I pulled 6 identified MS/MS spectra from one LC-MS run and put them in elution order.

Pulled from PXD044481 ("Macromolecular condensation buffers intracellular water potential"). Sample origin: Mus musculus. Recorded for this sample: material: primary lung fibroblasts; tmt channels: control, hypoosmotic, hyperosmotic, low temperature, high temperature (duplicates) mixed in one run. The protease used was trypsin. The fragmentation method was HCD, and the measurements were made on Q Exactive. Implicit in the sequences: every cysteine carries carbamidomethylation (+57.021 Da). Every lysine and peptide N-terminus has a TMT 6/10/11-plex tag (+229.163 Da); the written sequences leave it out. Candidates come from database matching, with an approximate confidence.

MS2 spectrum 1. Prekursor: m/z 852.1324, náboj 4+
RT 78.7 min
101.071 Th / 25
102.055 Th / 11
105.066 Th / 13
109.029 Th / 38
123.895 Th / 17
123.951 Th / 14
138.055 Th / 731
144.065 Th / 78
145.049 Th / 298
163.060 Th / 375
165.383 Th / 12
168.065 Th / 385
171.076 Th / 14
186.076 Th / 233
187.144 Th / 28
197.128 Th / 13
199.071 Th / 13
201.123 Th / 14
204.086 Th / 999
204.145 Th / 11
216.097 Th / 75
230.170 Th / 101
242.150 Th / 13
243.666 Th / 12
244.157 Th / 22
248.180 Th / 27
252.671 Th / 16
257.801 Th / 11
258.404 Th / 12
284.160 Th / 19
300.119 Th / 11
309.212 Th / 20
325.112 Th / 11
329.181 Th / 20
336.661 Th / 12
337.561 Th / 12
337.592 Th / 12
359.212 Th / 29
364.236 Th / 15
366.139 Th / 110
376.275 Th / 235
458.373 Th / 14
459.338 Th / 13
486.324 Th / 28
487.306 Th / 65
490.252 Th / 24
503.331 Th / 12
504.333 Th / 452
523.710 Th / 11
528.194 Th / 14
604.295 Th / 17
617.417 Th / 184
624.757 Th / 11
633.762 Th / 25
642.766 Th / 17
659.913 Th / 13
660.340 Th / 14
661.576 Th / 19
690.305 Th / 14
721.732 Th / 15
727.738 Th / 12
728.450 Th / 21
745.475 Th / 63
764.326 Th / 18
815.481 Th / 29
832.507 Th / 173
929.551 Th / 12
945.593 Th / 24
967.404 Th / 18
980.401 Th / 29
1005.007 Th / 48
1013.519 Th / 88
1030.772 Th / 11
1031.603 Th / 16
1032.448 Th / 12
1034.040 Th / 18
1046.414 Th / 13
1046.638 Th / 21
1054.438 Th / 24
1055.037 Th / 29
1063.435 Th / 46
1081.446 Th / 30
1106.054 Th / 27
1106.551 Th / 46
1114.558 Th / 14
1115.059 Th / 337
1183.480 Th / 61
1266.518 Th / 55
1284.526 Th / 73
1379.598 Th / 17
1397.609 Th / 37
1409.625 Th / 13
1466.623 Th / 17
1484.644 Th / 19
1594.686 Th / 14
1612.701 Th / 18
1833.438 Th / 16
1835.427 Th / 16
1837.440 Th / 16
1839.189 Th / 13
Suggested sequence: EMN[Glycan:HexNAc2Hex6]CSETISQIQK picked at isotope +1 (confidence 0.90)
Modified residues: an N-glycan of composition HexNAc2Hex6 on N3 | Formula: C130[13C]8H232N22[15N]2O69S2 | Calculated mass: 3403.5033 Da | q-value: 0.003 | Precursor neutral mass: 3404.500 Da (M+1 peak) | Order not shown by the fragments: S5-E6
Explained peaks:
- 101.071: immonium Q
- 102.055: immonium E
- 138.055: ox HexNAc fragment
- 144.065: ox HexNAc fragment
- 168.065: ox HexNAc-2H2O
- 186.076: ox HexNAc-H2O
- 201.123: internal IS
- 204.086: ox HexNAc
- 216.097: internal SQ
- 230.170: intact tag
- 242.150: internal QI
- 244.157: y2-NH3 2+
- 252.671: y2 2+
- 309.212: y3 2+
- 329.181: internal ISQ
- 359.212: b1
- 366.139: ox HexHexNAc
- 376.275: y1
- 486.324: y2-H2O
- 487.306: y2-NH3
- 490.252: b2
- 504.333: y2
- 528.194: ox Hex2HexNAc
- 604.295: b3
- 617.417: y3
- 728.450: y4-NH3
- 745.475: y4
- 764.326: b4
- 815.481: y5-NH3
- 832.507: y5
- 945.593: y6
- 980.401: b6
- 1013.519: Y0 2+
- 1046.638: y7
- 1063.435: b7-H2O
- 1081.446: b7
- 1115.059: Y1 2+
- 1409.625: b10

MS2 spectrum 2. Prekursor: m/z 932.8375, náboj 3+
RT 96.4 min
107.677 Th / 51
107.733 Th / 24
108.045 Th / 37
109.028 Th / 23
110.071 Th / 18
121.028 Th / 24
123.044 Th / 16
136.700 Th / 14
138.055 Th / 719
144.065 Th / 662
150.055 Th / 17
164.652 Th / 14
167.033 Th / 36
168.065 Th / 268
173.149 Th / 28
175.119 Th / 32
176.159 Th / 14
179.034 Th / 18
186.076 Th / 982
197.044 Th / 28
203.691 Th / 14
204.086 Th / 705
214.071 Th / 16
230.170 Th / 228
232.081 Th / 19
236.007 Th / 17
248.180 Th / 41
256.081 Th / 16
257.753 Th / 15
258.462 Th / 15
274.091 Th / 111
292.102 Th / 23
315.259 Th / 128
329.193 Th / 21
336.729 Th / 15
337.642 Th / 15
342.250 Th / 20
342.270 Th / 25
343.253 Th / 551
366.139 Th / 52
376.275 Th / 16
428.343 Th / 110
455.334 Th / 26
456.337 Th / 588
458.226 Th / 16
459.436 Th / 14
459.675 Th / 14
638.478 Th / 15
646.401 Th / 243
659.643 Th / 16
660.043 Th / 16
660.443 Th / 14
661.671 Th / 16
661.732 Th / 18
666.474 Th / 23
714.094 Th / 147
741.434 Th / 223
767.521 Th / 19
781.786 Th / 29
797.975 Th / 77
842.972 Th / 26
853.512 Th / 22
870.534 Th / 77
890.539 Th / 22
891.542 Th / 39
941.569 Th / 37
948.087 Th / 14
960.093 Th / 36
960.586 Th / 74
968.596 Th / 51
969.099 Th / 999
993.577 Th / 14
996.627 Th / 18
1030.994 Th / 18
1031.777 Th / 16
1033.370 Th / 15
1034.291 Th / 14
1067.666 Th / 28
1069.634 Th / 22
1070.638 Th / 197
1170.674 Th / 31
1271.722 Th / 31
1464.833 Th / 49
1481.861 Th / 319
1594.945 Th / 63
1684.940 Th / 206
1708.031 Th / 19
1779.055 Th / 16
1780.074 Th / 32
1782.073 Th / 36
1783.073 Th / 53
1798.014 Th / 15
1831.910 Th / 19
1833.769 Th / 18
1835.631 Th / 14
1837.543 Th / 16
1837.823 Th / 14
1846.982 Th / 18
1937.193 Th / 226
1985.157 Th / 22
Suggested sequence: LIPLTTQAPKSGPR with O-linked sugar of composition HexNAc2Hex1NeuAc1 (+859.307 Da); the site is not settled (confidence 0.90)
Precursor neutral mass: 2795.491 Da
Explained peaks:
- 138.055: ox HexNAc fragment
- 144.065: ox HexNAc fragment
- 168.065: ox HexNAc-2H2O
- 175.119: y1
- 186.076: ox HexNAc-H2O
- 204.086: ox HexNAc
- 230.170: intact tag
- 274.091: ox NeuAc-H2O
- 292.102: ox NeuAc
- 315.259: a1
- 329.193: y3
- 343.253: b1
- 366.139: ox HexHexNAc
- 428.343: a2
- 456.337: b2
- 638.478: a4
- 646.401: Y0 3+
- 666.474: b4
- 714.094: Y1 3+
- 741.434: y12 2+
- 767.521: b5
- 797.975: y13 2+
- 853.512: y6-NH3
- 870.534: y6
- 941.569: y7
- 969.099: Y0 2+
- 996.627: b7
- 1067.666: b8
- 1069.634: y8
- 1070.638: Y1 2+
- 1170.674: y9
- 1271.722: y10
- 1464.833: y12-NH3
- 1481.861: y12
- 1594.945: y13
- 1937.193: Y0

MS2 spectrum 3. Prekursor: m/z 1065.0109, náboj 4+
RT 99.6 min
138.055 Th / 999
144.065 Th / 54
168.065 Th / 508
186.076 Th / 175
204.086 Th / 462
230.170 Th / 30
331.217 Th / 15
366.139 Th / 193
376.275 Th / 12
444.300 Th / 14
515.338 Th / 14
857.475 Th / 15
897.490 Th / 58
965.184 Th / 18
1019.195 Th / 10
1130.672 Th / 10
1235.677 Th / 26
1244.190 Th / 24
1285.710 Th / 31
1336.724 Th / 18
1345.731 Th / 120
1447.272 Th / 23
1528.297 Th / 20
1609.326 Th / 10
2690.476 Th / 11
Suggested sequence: TLAGENQTALEIEELNRK carrying about 1769 Da of N-glycan of unsettled composition, taking the precursor as the M+1 isotope peak (confidence 0.90)
Precursor neutral mass: 4256.014 Da
Explained peaks:
- 138.055: ox HexNAc fragment
- 144.065: ox HexNAc fragment
- 168.065: ox HexNAc-2H2O
- 186.076: ox HexNAc-H2O
- 204.086: ox HexNAc
- 230.170: intact tag
- 331.217: b1
- 366.139: ox HexHexNAc
- 376.275: y1
- 444.300: b2
- 515.338: b3
- 897.490: Y1 3+
- 965.184: Y2 3+
- 1019.195: Y3 3+
- 1130.672: y7
- 1244.190: Y0 2+
- 1345.731: Y1 2+
- 1447.272: Y2 2+
- 1528.297: Y3 2+
- 1609.326: Y4 2+
- 2690.476: Y1

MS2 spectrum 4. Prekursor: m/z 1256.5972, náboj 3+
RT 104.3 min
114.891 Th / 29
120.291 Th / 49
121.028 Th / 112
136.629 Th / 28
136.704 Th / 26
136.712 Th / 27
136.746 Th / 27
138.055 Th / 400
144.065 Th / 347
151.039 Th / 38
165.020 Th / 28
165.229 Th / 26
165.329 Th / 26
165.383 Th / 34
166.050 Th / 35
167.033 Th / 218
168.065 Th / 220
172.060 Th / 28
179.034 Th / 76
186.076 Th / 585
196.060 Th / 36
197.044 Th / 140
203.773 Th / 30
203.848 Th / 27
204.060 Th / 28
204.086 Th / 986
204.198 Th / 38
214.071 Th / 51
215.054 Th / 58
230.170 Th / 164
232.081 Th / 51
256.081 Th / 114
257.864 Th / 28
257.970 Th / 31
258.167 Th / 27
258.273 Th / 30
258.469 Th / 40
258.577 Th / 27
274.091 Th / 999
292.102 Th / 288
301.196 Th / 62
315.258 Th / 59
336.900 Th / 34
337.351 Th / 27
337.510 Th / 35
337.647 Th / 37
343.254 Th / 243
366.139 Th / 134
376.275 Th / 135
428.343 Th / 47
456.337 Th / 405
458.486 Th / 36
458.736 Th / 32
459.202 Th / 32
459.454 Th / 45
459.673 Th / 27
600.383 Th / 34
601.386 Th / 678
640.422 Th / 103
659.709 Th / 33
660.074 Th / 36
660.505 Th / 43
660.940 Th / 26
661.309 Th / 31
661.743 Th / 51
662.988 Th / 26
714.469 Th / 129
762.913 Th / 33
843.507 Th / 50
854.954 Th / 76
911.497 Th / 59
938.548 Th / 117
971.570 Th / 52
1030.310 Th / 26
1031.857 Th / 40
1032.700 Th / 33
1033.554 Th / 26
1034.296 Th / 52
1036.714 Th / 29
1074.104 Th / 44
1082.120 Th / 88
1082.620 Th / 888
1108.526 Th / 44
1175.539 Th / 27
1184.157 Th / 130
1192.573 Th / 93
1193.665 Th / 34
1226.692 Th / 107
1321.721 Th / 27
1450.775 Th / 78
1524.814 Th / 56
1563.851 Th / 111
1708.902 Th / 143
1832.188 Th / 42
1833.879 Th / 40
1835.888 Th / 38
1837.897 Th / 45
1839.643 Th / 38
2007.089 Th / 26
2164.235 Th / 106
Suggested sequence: LLPSPSNPSAQELPQK, carrying O-linked sugar of composition HexNAc2Hex2NeuAc3 (+1603.551 Da) at an undetermined site (confidence 0.90)
Precursor neutral mass: 3766.770 Da
Explained peaks:
- 138.055: ox HexNAc fragment
- 144.065: ox HexNAc fragment
- 168.065: ox HexNAc-2H2O
- 186.076: ox HexNAc-H2O
- 204.086: ox HexNAc
- 230.170: intact tag
- 274.091: ox NeuAc-H2O
- 292.102: ox NeuAc
- 301.196: y3 2+
- 315.258: a1
- 343.254: b1
- 366.139: ox HexHexNAc
- 376.275: y1
- 428.343: a2
- 456.337: b2
- 601.386: y3
- 640.422: b4
- 714.469: y4
- 762.913: y12 2+
- 843.507: y5
- 854.954: y14 2+
- 911.497: y15 2+
- 938.548: b7
- 971.570: y6
- 1082.620: Y0 2+
- 1184.157: Y1 2+
- 1193.665: b10
- 1226.692: y9
- 1321.721: b11
- 1450.775: b12
- 1524.814: y12
- 1563.851: b13
- 1708.902: y14
- 2164.235: Y0

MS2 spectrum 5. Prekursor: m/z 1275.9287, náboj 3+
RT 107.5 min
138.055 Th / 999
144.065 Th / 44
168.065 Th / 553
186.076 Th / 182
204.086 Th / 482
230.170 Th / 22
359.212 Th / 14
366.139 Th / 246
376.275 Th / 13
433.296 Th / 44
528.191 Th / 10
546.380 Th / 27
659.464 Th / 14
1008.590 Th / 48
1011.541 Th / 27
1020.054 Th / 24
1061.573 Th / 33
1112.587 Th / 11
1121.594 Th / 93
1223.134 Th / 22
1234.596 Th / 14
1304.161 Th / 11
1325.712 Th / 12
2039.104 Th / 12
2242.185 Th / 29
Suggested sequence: EAGN[Glycan:HexNAc4Hex6]ITTDGYEILGK picked at isotope +2 (confidence 0.90)
Modified residues: an N-glycan of composition HexNAc4Hex6 on N4 | Formula: C152[13C]8H261N23[15N]2O80 | Calculated mass: 3822.7333 Da | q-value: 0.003 | Precursor neutral mass: 3824.764 Da (M+2 peak) | Order not shown by the fragments: A2-I5, T6-D8, G9-E11
Explained peaks:
- 138.055: ox HexNAc fragment
- 144.065: ox HexNAc fragment
- 168.065: ox HexNAc-2H2O
- 186.076: ox HexNAc-H2O
- 204.086: ox HexNAc
- 230.170: intact tag
- 359.212: b1
- 366.139: ox HexHexNAc
- 376.275: y1
- 433.296: y2
- 528.191: ox Hex2HexNAc
- 546.380: y3
- 659.464: y4
- 1008.590: y7
- 1020.054: Y0 2+
- 1121.594: Y1 2+
- 1223.134: Y2 2+
- 1304.161: Y3 2+
- 1325.712: y10
- 2039.104: Y0
- 2242.185: Y1

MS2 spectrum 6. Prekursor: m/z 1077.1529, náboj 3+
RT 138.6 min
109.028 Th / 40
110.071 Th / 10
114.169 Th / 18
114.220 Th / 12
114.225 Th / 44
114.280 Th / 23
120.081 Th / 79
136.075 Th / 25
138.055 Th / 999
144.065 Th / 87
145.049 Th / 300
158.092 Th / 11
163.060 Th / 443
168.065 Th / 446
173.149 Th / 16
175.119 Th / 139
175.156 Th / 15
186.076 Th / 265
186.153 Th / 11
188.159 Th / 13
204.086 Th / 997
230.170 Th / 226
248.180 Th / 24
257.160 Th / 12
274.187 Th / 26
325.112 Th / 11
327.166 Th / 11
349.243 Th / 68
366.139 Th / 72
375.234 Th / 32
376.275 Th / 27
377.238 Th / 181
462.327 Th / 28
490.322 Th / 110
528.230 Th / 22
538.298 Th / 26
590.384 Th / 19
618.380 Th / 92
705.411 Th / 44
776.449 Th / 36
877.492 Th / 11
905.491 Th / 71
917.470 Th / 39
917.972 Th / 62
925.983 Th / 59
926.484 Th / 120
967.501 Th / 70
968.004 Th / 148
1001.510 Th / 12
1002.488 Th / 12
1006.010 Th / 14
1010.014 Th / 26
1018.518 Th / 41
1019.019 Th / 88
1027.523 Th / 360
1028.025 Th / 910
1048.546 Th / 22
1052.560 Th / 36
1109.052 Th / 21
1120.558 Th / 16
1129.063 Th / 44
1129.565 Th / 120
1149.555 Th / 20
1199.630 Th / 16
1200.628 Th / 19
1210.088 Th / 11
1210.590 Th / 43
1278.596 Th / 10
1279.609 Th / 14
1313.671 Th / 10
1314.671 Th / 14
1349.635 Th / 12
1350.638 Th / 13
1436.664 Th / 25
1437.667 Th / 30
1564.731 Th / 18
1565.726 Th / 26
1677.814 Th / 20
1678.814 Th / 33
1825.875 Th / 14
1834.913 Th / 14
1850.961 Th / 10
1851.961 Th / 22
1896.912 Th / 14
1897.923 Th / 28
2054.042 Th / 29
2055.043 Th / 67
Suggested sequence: FLQSAEFFN[Glycan:HexNAc2Hex6]YTVR (confidence 0.90)
Modified residues: an N-glycan of composition HexNAc2Hex6 on N9 | Formula: C137[13C]4H214N21[15N]O63 | Calculated mass: 3228.4323 Da | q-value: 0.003 | Precursor neutral mass: 3228.437 Da | Order not shown by the fragments: none
Explained peaks:
- 120.081: immonium F
- 136.075: immonium Y
- 138.055: ox HexNAc fragment
- 144.065: ox HexNAc fragment
- 158.092: y1-NH3
- 168.065: ox HexNAc-2H2O
- 175.119: y1
- 186.076: ox HexNAc-H2O
- 204.086: ox HexNAc
- 230.170: intact tag
- 257.160: y2-NH3
- 274.187: y2
- 349.243: a1
- 366.139: ox HexHexNAc
- 375.234: y3
- 377.238: b1
- 462.327: a2
- 490.322: b2
- 538.298: y4
- 590.384: a3
- 618.380: b3
- 705.411: b4
- 776.449: b5
- 877.492: a6
- 905.491: b6
- 925.983: Y0 2+
- 926.484: Y0 2+ iso1
- 1027.523: Y1 2+
- 1052.560: b7
- 1129.063: Y2 2+
- 1199.630: b8
- 1200.628: b8 iso1
- 1210.088: Y3 2+
- 1313.671: b9
- 1314.671: b9 iso1
- 1850.961: Y0
- 1851.961: Y0 iso1
- 2054.042: Y1
- 2055.043: Y1 iso1